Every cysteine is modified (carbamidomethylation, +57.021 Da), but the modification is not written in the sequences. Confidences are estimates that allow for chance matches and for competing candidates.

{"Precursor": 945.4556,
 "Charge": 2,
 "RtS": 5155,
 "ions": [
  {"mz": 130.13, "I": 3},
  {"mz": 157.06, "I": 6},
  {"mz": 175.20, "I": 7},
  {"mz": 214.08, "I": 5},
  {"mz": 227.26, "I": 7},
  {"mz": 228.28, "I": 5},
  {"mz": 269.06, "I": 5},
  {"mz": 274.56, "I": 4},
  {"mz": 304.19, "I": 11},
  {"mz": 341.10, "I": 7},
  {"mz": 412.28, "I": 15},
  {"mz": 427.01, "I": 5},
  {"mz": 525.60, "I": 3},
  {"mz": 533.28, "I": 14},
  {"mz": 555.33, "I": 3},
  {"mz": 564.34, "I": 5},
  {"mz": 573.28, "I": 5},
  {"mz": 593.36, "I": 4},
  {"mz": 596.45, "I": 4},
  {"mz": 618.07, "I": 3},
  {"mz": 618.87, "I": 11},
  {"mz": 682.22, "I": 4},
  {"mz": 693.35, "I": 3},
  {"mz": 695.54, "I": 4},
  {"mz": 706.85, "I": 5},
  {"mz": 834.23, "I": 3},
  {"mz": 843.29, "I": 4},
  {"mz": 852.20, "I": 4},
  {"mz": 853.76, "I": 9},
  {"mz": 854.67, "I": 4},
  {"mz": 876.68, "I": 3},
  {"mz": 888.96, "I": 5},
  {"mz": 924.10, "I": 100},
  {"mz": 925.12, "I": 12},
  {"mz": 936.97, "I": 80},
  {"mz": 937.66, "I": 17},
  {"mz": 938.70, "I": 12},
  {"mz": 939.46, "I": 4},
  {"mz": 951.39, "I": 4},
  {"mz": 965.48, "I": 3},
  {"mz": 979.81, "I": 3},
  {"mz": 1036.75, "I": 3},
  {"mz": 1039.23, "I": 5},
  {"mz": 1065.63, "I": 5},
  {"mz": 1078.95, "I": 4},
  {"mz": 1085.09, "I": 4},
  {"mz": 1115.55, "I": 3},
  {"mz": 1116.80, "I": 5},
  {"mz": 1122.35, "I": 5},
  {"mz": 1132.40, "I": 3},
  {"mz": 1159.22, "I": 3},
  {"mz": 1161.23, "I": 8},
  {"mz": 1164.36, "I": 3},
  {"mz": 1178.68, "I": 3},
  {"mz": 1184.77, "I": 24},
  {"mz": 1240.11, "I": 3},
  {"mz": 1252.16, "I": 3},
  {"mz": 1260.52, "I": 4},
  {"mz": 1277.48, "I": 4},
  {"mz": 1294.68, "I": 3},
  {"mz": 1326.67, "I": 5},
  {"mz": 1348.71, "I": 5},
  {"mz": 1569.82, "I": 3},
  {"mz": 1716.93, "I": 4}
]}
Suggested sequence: [Carbamyl]-ALLAIANDESREMEER (90%)
Modifications: carbamylation on the N-terminus
Molecular formula: C76H128N24O30S
From protein: Small ribosomal subunit protein uS14 (rpsN, A9W4S7)
Location: 26-41
Organism: Methylorubrum extorquens
Observed mass: 1888.897 Da
Order taken from the database: A1-L3, I5-A6, N7-D8, E9-E12, M13-E14
Fragment annotation: 157.06 y1-H2O; 175.20 y1; 304.19 y2; 341.10 b3; 412.28 b4; 533.28 y8++; 564.34 y4; 596.45 b6; 1065.63 y8; 1277.48 y10-NH3; 1294.68 y10; 1326.67 b12; 1348.71 y11-NH3; 1569.82 b14-NH3

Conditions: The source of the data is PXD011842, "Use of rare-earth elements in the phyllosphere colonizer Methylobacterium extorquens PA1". This sample is of Methylorubrum extorquens PA1 origin. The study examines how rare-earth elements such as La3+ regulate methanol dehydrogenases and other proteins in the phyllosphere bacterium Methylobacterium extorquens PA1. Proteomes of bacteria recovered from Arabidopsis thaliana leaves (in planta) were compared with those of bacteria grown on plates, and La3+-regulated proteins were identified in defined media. Conditions of this sample: strain: PA1; material: bacterial cells. Proteolysis: trypsin. The instrument was Orbitrap Fusion, and the fragmentation method was HCD. Low-resolution MS/MS; allow 0.5 m/z on fragment masses.